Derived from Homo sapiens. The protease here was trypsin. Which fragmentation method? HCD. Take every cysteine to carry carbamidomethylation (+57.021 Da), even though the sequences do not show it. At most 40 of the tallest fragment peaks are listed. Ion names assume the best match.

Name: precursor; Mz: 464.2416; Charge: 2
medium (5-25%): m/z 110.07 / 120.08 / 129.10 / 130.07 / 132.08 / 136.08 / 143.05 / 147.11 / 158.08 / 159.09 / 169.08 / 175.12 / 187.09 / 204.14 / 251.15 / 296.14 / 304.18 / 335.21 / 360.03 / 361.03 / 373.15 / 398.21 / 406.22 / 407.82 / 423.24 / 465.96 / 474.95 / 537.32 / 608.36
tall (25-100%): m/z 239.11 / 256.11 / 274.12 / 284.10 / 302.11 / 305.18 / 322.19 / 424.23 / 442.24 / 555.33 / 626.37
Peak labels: y1 +K at 147.11, y2 +G at 204.14, y3 +T at 305.18, y4 +H at 442.24, y5 +I at 555.33, y6 +A at 626.37, b2 +N[Deamidated]W at 302.11, b3 +A at 373.15, y1-H2O at 129.10, y4-H2O at 424.23, y5-H2O at 537.32, y6-H2O at 608.36, y7-NH3²⁺ at 398.21, b2-H2O at 284.10, a2 at 274.12, internal HT at 239.11, internal IH at 251.15, internal HTG at 296.14, internal AIH at 322.19, internal AIHT at 423.24, immonium H at 110.07, immonium W at 159.09
ID: N[Deamidated]WAIHTGK
Chance of being right: 99%
Could also be: -
Molecular formula: C42H62N12O12
Precursor error: +8.2 ppm
Backbone bonds with an ion: 6 of 7
Protein match: Interferon regulatory factor 2 (IRF2, P14316)
Protein's organism: Homo sapiens